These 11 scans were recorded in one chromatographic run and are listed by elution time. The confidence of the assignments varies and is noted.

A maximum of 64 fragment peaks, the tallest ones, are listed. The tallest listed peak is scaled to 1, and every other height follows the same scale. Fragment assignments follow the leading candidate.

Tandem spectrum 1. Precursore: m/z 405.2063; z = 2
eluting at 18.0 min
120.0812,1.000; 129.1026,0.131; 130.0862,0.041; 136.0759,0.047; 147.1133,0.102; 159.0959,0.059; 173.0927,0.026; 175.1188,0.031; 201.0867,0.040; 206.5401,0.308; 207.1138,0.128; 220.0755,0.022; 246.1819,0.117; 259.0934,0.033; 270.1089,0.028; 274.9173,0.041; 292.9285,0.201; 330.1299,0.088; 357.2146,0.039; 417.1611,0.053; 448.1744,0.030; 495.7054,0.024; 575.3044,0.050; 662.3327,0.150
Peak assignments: 147.1133 = y1 +K | 246.1819 = y2 +V | 575.3044 = y5 +AEE | 662.3327 = y6 +S | 129.1026 = y1-H2O | 130.0862 = y1-NH3 | 357.2146 = y3-H2O | 207.1138 = a2 | 173.0927 = internal AE-CO | 201.0867 = internal AE | 259.0934 = internal EE | 330.1299 = internal AEE | 417.1611 = internal SAEE | 120.0812 = F immonium
Peptide: FSAEEVK - leaning, 80%

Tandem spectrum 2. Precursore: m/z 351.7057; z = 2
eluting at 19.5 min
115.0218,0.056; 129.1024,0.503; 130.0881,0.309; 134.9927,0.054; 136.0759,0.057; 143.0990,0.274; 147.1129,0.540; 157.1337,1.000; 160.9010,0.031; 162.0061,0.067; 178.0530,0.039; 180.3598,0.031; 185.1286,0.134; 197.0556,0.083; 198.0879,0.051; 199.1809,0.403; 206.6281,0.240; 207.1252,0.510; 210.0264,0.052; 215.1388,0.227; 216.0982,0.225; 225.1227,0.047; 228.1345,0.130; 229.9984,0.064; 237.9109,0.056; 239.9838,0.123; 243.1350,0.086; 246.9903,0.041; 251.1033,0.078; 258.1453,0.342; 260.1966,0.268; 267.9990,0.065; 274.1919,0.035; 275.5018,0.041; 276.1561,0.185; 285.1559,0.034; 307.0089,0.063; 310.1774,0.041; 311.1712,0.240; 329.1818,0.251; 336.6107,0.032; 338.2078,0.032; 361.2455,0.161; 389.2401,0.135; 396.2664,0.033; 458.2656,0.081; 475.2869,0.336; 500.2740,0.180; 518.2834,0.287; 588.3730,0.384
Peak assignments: nothing assigned
Peptide: no confident match

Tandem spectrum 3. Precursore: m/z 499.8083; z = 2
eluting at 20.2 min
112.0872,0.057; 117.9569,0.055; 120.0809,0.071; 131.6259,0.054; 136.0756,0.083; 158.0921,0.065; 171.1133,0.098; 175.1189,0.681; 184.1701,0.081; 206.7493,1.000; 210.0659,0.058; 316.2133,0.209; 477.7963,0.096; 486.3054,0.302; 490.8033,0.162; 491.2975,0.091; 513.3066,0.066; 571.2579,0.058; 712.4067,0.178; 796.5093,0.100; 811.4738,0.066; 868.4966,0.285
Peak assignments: 175.1189 = y1 +R | 486.3054 = y4 +PTI | 171.1133 = b2 +LG | 513.3066 = b5 +VSR | 158.0921 = y1-NH3 | 712.4067 = y6-NH3 | 811.4738 = y7-NH3 | 868.4966 = y8-NH3 | 490.8033 = parent-H2O^2+ | 491.2975 = parent-NH3^2+ | 112.0872 = R-NH3 immonium
Peptide: LGVSRPTIR - leaning, 75%

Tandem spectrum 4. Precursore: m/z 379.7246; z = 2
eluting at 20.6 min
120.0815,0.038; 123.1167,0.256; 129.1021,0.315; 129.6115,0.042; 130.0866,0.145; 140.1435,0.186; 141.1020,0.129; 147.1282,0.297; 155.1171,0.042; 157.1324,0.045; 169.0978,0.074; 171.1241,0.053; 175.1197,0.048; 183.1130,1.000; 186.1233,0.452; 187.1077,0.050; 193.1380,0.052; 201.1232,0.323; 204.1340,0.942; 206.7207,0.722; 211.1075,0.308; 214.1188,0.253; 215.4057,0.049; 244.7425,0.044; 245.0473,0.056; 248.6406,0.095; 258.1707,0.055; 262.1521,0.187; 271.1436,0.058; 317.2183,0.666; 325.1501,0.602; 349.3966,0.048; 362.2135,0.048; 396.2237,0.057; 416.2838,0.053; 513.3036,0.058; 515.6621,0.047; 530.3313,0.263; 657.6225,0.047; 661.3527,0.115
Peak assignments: 204.1340 = y2 +GK | 317.2183 = y3 +L | 416.2838 = y4 +V | 530.3313 = y5 +N | 129.1021 = y1-H2O | 130.0866 = y1-NH3 | 186.1233 = y2-H2O | 187.1077 = y2-NH3 | 513.3036 = y5-NH3 | 211.1075 = b2-H2O | 325.1501 = b3-H2O | 201.1232 = a2 | 214.1188 = internal VN
Peptide: EVNVLGK - fairly confident, 90%

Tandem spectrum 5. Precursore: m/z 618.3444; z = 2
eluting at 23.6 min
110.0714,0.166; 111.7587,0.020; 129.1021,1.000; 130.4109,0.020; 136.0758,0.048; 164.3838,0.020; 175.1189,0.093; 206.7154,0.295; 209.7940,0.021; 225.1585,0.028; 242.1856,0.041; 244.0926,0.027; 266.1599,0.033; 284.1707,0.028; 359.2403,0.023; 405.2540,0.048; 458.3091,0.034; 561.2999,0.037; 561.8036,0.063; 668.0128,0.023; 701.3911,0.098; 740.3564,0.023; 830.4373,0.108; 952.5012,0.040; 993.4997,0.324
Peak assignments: nothing assigned
Peptide: unassigned

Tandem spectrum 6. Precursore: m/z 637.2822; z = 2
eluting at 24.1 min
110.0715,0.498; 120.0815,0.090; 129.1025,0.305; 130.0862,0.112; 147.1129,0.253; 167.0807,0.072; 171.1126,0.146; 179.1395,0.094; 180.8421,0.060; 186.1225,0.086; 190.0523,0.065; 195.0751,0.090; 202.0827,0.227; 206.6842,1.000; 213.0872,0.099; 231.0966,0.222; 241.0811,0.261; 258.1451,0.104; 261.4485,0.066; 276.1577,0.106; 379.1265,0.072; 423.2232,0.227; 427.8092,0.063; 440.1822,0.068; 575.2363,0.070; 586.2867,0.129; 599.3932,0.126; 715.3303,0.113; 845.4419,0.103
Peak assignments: 147.1129 = y1 +K | 276.1577 = y2 +E | 423.2232 = y3 +F | 586.2867 = y4 +Y | 715.3303 = y5 +E | 129.1025 = y1-H2O | 130.0862 = y1-NH3 | 258.1451 = y2-H2O | 241.0811 = b2-H2O | 231.0966 = a2 | 440.1822 = internal EYF | 120.0815 = F immonium
Peptide: EESNVEYFEK - fairly confident, 95%

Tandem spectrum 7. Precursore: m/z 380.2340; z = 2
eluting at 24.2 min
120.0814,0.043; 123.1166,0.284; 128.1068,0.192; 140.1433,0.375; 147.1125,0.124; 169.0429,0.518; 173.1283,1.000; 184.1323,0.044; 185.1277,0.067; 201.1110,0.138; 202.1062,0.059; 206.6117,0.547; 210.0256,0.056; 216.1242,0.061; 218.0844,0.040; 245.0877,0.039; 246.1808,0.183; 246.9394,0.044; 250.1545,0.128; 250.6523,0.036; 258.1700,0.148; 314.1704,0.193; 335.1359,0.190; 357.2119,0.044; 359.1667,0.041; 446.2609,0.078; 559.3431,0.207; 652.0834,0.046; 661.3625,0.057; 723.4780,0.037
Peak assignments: 147.1125 = y1 +K | 246.1808 = y2 +V | 446.2609 = y4 +EA | 559.3431 = y5 +L | 173.1283 = a2 | 314.1704 = internal LEA
Peptide: VTLEAVK - leaning, 75%

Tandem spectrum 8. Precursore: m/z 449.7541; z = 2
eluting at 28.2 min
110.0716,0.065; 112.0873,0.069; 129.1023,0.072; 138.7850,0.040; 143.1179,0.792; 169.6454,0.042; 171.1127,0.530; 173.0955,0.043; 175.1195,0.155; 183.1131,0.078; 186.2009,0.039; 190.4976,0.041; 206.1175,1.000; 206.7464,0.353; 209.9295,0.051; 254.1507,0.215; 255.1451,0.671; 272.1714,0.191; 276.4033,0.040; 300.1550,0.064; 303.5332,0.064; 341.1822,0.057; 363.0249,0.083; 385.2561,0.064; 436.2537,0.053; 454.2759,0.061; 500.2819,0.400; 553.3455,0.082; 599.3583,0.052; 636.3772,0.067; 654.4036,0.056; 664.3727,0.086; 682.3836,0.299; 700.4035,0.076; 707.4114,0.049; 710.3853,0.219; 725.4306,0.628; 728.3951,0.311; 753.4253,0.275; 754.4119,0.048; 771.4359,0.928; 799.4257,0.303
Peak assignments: nothing assigned
Peptide: not identified

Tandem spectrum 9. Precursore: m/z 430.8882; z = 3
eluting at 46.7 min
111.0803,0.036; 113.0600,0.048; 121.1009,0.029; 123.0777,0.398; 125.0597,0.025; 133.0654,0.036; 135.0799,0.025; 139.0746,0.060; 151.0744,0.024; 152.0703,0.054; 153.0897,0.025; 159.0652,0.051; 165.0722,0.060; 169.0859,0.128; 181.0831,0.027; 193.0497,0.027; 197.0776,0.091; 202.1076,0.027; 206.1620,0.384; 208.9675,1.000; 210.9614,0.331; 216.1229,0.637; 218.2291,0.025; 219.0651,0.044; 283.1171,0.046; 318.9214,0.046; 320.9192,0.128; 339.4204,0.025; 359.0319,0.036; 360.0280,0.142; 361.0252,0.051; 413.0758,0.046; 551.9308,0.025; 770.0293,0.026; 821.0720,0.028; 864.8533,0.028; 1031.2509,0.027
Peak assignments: nothing assigned
Peptide: unidentified

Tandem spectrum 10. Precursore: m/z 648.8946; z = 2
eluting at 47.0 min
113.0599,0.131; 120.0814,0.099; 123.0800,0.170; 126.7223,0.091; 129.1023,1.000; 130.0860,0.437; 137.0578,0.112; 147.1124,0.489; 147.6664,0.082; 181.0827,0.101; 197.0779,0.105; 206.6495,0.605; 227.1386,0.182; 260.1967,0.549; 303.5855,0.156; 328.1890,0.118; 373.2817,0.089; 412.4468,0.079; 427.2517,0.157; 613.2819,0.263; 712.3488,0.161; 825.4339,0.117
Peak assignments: nothing assigned
Peptide: none found

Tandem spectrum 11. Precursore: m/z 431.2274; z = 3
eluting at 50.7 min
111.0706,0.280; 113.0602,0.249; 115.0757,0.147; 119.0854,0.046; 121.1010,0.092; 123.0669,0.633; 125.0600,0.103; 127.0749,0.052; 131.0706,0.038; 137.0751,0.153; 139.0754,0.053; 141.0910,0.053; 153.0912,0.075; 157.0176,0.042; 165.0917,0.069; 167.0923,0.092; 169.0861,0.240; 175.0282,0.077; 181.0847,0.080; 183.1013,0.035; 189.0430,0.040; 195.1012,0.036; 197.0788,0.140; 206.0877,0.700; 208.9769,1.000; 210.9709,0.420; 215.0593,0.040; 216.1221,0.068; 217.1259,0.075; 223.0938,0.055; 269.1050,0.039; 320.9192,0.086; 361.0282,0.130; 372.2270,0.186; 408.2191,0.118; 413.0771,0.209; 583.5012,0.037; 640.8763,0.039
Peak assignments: nothing assigned
Peptide: no reliable match

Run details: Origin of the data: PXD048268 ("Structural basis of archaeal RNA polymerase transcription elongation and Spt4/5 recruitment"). Taxon: Pyrococcus furiosus. Structure-function study of archaeal RNA polymerase and Spt4/5 in Pyrococcus furiosus. Affinity purification-mass spectrometry compared His-tagged RNA polymerase (rpoD-tagged strain) pulldowns with a His-tag-only control strain to identify interacting proteins, four replicates each. Sample conditions: strain: HisOnly; material: His-tag affinity eluate from cell lysate; genotype: plasmid expressing 6xHis-tag only; treatment: pulldown bait: His-tag only (control); time: 12 hours growth; medium: half-strength SME with yeast extract, peptone, pyruvate; setting: 95 °C, anaerobic. Protease: trypsin. The instrument was Q Exactive HF.